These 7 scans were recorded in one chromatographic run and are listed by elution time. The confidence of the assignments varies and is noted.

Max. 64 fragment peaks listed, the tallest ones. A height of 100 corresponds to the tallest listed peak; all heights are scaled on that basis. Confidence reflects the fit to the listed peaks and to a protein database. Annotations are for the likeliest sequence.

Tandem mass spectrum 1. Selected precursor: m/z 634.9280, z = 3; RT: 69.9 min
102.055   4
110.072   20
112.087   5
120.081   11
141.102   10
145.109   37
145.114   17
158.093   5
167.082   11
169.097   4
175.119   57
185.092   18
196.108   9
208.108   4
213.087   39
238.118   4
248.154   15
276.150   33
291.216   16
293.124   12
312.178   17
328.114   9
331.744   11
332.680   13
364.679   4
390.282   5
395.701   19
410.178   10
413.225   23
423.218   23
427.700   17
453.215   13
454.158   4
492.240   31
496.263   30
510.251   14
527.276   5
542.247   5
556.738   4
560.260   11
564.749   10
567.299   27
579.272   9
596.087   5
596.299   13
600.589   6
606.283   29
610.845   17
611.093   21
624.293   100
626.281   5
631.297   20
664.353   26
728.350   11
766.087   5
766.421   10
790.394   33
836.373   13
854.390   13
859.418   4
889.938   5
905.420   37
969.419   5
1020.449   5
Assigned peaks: none
Putative peptide: no peptide assigned

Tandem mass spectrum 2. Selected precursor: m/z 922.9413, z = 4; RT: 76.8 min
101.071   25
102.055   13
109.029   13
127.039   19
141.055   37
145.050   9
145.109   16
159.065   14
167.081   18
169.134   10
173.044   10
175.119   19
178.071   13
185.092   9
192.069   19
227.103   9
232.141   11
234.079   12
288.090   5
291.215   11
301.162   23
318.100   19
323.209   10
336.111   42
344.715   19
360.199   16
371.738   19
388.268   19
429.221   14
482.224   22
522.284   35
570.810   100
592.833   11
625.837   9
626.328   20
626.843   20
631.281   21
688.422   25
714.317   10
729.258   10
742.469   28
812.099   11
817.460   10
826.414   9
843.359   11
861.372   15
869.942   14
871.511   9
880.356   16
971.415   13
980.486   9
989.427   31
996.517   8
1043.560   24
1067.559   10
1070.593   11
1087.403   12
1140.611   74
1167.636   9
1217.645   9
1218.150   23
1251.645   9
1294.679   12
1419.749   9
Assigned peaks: none
Putative peptide: none found

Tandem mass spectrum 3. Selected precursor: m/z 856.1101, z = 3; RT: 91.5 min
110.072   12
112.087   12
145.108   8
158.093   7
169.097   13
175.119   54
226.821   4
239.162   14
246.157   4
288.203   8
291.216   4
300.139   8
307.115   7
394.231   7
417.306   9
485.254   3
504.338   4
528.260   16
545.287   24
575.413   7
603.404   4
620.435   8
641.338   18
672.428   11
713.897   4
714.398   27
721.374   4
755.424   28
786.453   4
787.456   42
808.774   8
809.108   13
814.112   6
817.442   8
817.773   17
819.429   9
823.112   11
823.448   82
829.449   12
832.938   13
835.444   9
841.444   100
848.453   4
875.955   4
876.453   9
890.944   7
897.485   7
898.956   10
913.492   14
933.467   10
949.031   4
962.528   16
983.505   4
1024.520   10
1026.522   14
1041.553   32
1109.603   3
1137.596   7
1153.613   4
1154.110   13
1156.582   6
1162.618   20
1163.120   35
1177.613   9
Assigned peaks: none
Putative peptide: unidentified

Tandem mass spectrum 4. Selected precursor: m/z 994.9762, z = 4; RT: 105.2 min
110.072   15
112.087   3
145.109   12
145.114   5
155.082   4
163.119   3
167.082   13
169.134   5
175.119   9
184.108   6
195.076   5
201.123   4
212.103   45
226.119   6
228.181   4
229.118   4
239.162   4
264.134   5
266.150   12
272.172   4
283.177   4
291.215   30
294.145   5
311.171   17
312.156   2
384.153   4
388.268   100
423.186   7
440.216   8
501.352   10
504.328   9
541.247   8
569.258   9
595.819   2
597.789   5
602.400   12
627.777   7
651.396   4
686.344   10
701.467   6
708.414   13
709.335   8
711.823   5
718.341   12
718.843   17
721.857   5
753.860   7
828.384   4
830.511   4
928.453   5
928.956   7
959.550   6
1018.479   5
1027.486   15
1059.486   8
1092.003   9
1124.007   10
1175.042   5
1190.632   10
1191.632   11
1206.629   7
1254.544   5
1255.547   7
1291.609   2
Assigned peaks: none
Putative peptide: unknown

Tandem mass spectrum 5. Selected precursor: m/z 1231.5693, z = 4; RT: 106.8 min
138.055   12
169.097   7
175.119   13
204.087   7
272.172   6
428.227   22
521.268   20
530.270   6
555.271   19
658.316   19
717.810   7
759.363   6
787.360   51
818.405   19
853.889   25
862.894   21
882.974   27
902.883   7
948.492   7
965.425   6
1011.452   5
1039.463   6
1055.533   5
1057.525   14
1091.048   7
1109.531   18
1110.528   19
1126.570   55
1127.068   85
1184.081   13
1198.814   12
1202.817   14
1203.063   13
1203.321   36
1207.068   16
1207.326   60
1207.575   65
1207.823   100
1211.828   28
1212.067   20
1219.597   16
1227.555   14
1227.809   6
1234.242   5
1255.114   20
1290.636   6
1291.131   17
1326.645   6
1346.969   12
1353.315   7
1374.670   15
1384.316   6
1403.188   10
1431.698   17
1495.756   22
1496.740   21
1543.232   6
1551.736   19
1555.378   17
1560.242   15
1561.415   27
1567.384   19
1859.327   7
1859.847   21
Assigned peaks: none
Putative peptide: no confident match

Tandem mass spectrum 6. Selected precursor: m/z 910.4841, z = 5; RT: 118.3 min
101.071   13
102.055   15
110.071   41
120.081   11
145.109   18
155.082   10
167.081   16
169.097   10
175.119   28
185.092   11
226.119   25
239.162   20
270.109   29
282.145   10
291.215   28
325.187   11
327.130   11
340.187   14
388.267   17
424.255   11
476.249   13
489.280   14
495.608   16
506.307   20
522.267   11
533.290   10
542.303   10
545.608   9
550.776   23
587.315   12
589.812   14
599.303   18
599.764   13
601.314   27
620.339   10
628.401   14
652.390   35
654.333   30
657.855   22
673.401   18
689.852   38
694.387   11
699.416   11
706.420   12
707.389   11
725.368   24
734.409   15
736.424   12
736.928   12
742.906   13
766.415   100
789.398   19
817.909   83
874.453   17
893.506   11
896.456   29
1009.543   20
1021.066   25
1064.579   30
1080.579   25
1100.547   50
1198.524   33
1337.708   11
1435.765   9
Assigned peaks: none
Putative peptide: unknown

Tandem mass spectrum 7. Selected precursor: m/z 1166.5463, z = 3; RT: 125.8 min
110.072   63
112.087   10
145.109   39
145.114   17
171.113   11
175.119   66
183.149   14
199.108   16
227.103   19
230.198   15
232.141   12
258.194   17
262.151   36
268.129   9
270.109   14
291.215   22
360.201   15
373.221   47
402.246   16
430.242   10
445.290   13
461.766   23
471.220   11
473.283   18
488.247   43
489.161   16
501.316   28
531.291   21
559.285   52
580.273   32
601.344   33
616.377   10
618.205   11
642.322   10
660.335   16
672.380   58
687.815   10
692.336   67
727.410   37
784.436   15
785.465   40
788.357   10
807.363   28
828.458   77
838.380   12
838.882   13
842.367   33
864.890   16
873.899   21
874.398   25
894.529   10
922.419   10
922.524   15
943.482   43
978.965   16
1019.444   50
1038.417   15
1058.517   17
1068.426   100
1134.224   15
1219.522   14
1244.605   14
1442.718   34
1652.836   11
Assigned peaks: none
Putative peptide: none found

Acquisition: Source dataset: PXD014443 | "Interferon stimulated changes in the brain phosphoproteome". Species: Mus musculus. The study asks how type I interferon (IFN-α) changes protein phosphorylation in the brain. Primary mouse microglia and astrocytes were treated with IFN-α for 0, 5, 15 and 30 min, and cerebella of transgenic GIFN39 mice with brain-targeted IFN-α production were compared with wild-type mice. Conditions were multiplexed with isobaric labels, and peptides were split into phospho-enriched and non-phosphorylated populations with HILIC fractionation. The sample: material: primary astrocytes; extract: singly phosphorylated peptides; fraction: 2. The digest was prepared with trypsin. Acquisition was done on Q Exactive.